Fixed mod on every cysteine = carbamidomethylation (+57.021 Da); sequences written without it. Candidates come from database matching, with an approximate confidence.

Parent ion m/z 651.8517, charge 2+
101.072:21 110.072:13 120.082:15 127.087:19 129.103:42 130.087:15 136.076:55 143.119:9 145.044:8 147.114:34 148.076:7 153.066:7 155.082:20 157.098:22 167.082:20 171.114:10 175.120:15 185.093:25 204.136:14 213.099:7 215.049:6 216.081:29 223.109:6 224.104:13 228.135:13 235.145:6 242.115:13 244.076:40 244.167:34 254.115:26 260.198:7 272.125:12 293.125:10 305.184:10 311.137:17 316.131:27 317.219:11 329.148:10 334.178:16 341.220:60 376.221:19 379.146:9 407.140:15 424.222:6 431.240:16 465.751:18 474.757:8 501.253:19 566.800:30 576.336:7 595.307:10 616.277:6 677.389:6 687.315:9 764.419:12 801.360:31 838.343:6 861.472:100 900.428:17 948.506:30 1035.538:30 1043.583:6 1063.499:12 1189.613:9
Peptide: IGPSSPSTTVASAK
Reliability: confident
Runners-up: -
PTMs: none
Molecular formula: C55H95N15O21
Calculated mass: 1301.6827 Da
Mass error: +4.7 ppm
Intensity explained: 42%
Taxon: Candida albicans
Precursor neutral mass: 1301.689 Da
Residues whose order the peaks leave open: T9-V10, S12-A13
Peaks accounted for:
| m/z | ion |
|---|---|
| 861.472 | y9 |
| 129.103 | y1-H2O |
| 147.114 | y1 |
| 948.506 | y10 |
| 566.800 | y12²⁺ |
| 1035.538 | y11 |
| 254.115 | int. PSS-H2O |
| 376.221 | y4 |
| 465.751 | y10-H2O²⁺ |
| 431.240 | y9²⁺ |
| 130.087 | y1-NH3 |
| 242.115 | int. GPS |
| 224.104 | int. GPS-H2O |
| 764.419 | y8 |
| 272.125 | int. PSS |
| 305.184 | y3 |
| 171.114 | b2 |
| 329.148 | int. GPSS |
| 595.307 | y13²⁺ |
| 143.119 | a2 |
| 1189.613 | y13 |
| 474.757 | y10²⁺ |
| 576.336 | y6 |
| 677.389 | y7 |
| 424.222 | b5-H2O |

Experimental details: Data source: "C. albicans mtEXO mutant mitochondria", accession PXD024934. Sample from Candida albicans. Sample details: material: isolated mitochondria; extract: FASP trypsin digest. Peptides were produced with trypsin as the protease. MS/MS on LTQ Orbitrap Elite, fragmentation by HCD.